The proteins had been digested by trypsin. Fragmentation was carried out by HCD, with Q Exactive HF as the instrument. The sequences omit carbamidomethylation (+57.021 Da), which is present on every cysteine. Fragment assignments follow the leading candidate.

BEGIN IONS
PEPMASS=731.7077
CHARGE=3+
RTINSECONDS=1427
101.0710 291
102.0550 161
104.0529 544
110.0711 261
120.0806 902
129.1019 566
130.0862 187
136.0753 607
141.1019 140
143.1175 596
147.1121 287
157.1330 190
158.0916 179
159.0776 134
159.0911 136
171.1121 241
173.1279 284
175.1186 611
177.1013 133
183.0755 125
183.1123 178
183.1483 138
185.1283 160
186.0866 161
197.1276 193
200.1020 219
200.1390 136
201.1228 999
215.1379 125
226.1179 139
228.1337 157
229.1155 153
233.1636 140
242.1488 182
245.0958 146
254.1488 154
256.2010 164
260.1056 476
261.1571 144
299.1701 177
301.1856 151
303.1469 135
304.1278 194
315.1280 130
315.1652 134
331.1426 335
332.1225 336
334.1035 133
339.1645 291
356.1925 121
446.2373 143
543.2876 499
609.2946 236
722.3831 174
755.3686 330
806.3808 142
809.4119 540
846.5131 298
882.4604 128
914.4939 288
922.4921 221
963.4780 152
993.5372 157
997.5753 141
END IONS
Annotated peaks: y1 +K at 147.1121, y4 +NNA at 446.2373, y5 +P at 543.2876, y7 +PD at 755.3686, y9 +AH at 963.4780, y17²⁺ at 882.4604, b3 +AGM at 260.1056, b4 +A at 331.1426, y1-H2O at 129.1019, y1-NH3 at 130.0862, y2-H2O at 200.1390, y2-NH3 at 201.1228, y3-NH3 at 315.1652, a2 at 101.0710, a4 at 303.1469, int AVG at 228.1337, int GLA at 242.1488, int GLAG at 299.1701, immonium E at 102.0550, immonium M at 104.0529, immonium H at 110.0711, immonium F at 120.0806
Possible identities:
1. AGMAVGLAGLFLEAHPDPNNAK 90%
Chemical formula: C97H153N27O29S
Explained intensity: 44%
Cleavages seen: 8 of 21
Precursor neutral mass: 2192.101 Da
Order not shown by the fragments: A1-M3, G6-E13, A14-H15, P16-D17, N19-A21